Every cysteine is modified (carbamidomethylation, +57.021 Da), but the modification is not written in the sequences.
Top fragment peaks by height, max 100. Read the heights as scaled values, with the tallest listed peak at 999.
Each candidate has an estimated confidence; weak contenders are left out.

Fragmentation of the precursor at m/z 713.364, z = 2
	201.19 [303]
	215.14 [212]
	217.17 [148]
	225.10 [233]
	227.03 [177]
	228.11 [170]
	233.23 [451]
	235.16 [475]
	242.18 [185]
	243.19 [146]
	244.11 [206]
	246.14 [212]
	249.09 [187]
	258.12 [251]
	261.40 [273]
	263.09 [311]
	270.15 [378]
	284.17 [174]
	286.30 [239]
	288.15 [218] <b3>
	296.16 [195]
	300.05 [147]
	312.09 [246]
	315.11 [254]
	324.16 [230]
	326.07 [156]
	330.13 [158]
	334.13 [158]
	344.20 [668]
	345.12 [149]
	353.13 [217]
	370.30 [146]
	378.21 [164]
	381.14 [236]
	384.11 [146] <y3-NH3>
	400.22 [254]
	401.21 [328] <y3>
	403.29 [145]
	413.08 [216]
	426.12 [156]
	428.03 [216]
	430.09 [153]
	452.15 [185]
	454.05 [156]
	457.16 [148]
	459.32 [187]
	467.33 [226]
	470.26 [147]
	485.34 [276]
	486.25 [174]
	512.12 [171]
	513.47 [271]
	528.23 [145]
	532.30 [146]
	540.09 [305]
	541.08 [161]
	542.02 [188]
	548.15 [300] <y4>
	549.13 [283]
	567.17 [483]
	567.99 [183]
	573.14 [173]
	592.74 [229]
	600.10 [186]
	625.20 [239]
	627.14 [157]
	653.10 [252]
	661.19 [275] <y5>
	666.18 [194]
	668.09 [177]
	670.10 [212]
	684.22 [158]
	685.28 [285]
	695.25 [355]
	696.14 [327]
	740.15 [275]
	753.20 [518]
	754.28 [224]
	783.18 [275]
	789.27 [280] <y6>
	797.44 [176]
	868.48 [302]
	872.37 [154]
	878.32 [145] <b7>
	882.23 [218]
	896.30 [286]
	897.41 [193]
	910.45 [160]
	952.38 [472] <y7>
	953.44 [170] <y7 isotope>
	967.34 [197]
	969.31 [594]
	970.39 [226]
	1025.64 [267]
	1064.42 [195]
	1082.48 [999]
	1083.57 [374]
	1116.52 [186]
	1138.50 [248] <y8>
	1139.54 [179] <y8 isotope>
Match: STVWYQIFPER
Posterior probability: 0.90
Could also be: none close
PTMs: none | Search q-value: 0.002

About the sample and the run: Sampled organism(s): Bacillus subtilis subsp. subtilis NCIB 3610 = ATCC 6051 = DSM 10. Protease used: trypsin. Fragmentation by HCD. Fragment tolerance: 0.5 m/z.